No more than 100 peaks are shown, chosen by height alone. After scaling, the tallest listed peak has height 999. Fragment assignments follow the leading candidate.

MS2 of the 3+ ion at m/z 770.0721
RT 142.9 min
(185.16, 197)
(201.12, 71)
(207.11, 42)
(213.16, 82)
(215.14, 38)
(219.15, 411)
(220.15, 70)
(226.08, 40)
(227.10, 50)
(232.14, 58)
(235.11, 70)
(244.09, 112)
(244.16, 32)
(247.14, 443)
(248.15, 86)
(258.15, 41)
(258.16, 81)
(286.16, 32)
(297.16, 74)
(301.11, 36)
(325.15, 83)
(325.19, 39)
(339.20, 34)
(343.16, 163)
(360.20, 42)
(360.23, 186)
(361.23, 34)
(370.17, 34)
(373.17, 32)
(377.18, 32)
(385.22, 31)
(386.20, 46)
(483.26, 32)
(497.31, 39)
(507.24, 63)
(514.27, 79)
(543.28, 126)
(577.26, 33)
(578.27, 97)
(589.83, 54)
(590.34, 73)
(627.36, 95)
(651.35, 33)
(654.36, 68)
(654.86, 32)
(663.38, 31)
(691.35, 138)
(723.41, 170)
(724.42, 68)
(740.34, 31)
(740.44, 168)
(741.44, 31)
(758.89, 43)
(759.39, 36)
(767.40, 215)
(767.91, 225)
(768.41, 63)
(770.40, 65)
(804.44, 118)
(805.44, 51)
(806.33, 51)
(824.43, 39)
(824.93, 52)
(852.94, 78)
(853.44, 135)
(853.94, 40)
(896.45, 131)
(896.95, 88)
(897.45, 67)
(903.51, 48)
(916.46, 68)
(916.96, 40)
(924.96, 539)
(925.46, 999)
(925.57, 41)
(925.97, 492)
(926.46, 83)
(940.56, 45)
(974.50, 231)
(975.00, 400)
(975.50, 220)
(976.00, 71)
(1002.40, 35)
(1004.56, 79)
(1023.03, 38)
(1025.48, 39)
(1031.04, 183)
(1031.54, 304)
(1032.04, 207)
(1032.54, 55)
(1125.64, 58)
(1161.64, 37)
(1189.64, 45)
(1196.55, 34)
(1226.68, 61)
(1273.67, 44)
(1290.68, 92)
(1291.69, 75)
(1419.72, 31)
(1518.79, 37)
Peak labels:
219.15	a_2
220.15	a_2 13C
247.14	b_2
248.15	b_2 13C
360.23	b_3
361.23	b_3 13C
385.22	y_3-H2O
386.20	y_3-NH3
497.31	y_8^2
590.34	y_10^2
627.36	y_5
758.89	y_13-H2O^2
759.39	y_13-H2O^2 13C
767.91	y_13^2
768.41	y_13^2 13C
824.93	y_14^2
853.44	y_15^2
853.94	y_15^2 13C
916.46	y_17-H2O^2
916.96	y_17-H2O^2 13C
925.46	y_17^2
925.97	y_17^2 13C
926.46	y_17^2 13C2
975.00	y_18^2
975.50	y_18^2 13C
976.00	y_18^2 13C2
1023.03	y_19-NH3^2
1031.54	y_19^2
1032.04	y_19^2 13C
1032.54	y_19^2 13C2
1161.64	y_10-H2O
1290.68	y_11-H2O
1291.69	y_11-H2O 13C
1419.72	y_12-H2O
Match: FVLVGSGNPEEGELRPQ(-nh3)LLDR, probability 30%
Observed mass: 2307.194 Da

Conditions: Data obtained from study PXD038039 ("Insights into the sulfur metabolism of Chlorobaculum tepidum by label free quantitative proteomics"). The sample analysed here came from Chlorobaculum tepidum TLS. Conditions of this sample: material: whole cell lysate; time: 20 hours post incubation. The proteins underwent trypsin digestion. Peptide fragmentation: HCD.